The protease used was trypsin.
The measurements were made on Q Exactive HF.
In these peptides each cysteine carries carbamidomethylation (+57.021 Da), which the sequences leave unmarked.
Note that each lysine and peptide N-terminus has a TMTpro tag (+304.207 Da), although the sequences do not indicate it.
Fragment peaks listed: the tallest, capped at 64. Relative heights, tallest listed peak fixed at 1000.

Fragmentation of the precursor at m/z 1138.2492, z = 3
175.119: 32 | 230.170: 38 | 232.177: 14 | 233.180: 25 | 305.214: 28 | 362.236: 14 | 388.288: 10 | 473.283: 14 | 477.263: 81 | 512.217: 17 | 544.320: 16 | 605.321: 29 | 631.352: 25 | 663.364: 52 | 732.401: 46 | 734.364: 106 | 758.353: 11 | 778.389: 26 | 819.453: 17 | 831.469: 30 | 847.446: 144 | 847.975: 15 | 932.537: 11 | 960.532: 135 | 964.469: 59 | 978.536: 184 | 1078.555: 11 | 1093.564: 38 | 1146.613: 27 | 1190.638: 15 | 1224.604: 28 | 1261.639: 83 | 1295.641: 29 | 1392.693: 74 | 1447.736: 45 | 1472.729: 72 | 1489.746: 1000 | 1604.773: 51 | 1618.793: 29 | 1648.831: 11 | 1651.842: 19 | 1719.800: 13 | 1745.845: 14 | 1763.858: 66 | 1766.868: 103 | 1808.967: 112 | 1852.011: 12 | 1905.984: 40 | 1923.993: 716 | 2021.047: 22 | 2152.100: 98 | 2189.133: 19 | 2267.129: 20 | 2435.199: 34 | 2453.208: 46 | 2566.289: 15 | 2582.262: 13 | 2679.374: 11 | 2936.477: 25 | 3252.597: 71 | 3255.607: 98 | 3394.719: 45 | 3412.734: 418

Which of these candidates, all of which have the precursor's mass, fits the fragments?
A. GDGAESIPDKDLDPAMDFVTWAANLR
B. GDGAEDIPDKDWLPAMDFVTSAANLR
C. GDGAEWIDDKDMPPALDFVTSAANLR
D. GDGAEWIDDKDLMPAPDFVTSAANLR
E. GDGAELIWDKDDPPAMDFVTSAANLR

Result: E, GDGAELIWDKDDPPAMDFVTSAANLR. Matches among the b and y ions: 11 for A, 21 for B, 16 for C, 21 for D and 34 for E.

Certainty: 0.99
Labelled peaks:
1489.746 y14
1923.993 b12
3412.734 p
978.536 y9
847.446 b6
960.532 b7
1808.967 b11
734.364 b5
2152.100 y17
1261.639 b9
477.263 b2
1392.693 y13
1472.729 y14-17
663.364 int DKD
1604.773 y15
732.401 y7
2453.208 y19
1905.984 b12-18
1093.564 y10
2435.199 b17
175.119 y1
831.469 y8
605.321 b4
1295.641 y12
1224.604 y11
305.214 tag ion
1146.613 b8
778.389 int DKDD
2936.477 y24
631.352 y6
2021.047 b13
2267.129 y18
2189.133 b15
512.217 int PPAMD
819.453 a6
544.320 y5
2566.289 y20
473.283 y4
362.236 b1
2582.262 b18
1719.800 y16
2679.374 y21
932.537 a7